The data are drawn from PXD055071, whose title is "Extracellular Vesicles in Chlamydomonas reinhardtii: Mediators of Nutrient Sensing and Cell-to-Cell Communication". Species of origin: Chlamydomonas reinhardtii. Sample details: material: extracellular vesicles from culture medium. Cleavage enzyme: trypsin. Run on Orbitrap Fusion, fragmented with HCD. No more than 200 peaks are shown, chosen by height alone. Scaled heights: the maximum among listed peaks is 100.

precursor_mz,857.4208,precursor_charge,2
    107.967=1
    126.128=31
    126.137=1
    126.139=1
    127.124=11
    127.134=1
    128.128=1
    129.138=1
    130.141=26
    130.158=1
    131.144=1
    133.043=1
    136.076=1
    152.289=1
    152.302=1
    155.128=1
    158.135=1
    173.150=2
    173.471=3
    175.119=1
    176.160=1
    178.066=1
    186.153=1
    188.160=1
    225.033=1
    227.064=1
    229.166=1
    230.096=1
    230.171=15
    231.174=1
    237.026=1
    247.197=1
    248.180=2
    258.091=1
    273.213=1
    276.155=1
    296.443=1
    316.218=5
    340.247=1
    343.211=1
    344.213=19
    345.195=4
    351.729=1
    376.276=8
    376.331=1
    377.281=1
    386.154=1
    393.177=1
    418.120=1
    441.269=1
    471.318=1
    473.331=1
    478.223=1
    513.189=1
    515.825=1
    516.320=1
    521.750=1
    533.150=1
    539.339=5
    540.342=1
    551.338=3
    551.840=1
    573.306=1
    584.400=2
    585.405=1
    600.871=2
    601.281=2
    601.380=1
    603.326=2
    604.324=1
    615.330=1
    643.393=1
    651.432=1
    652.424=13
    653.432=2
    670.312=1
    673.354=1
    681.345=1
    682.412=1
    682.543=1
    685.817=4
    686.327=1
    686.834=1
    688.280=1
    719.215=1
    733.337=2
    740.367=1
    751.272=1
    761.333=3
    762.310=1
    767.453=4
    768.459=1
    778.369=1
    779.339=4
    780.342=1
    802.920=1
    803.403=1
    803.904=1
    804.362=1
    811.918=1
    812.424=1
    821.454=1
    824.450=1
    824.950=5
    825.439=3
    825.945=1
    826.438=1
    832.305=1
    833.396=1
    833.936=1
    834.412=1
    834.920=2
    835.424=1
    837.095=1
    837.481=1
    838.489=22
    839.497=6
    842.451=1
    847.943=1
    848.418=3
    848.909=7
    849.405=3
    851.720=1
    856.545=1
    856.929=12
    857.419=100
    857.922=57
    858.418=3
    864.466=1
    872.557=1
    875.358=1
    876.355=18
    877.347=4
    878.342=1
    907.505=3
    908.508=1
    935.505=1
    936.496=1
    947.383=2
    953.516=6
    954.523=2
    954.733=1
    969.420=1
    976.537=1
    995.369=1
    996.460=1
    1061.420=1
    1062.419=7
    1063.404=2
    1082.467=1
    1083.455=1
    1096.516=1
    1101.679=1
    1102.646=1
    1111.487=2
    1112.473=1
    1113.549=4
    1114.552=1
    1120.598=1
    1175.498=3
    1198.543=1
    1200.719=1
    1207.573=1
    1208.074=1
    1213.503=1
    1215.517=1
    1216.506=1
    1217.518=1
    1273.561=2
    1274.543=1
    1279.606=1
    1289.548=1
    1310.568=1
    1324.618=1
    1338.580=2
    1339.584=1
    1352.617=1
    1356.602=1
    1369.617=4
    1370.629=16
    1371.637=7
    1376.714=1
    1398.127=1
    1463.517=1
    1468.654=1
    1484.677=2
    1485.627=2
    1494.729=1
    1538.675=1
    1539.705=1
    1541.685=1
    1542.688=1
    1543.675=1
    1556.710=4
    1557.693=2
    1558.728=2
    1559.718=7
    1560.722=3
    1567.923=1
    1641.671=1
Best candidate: (+229.16)-NPC(+57.02)C(+57.02)N(+0.98)ADLYK(+229.16)
Conf.: firm
Not ruled out: none
Molecular formula: C67[13C]8H118N16[15N]2O23S2
Calculated monoisotopic mass: 1712.8268 Da
Share of listed intensity explained: 74%
Backbone bonds with an ion: 9 of 9
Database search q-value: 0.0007
Protein: Pherophorin domain-containing protein (CHLRE_12g506750v5, A0A2K3D2V8)
Measured neutral mass: 1712.827 Da
Fragment ions:
prec²⁺	857.419
prec²⁺ isotope	857.922
reporter	126.128
reporter	130.141
y5	838.489
b1	344.213
b5	876.355
y9	1370.629
whole tag	230.171
y3	652.424
reporter	127.124
y1	376.276
b7	1062.419
prec-NH3²⁺	848.909
y9 isotope	1371.637
y6	953.516
y5 isotope	839.497
a1	316.218
y2	539.339
y9²⁺	685.817
y4	767.453
y7	1113.549
prec²⁺ 2nd isotope	858.418
prec-NH3²⁺ isotope	849.405
prec-H2O²⁺	848.418
b4	761.333
b8	1175.498
a4	733.337
y6 isotope	954.523
y8	1273.561
y3 isotope	653.432
b9	1338.580
b6	947.383
int(PC(+57.02)C(+57.02)N(+0.98)AD)	719.215
int(PC(+57.02)C(+57.02)N(+0.98))	533.150
reporter	129.138
y7 isotope	1114.552
b2	441.269
int(PC(+57.02))	258.091
a9	1310.568
y6-H2O	935.505
y2 isotope	540.342
y7-NH3	1096.516
y6-NH3	936.496
y9-H2O	1352.617
a3	573.306
whole tag isotope	231.174
int(PC(+57.02)-CO)	230.096
b9 isotope	1339.584
y1 isotope	377.281
int(PC(+57.02)C(+57.02))	418.120
y4 isotope	768.459
reporter	128.128
imm Y	136.076
reporter	131.144
reporter	127.134
imm C(cam)	133.043
y5-NH3	821.454
reporter	126.137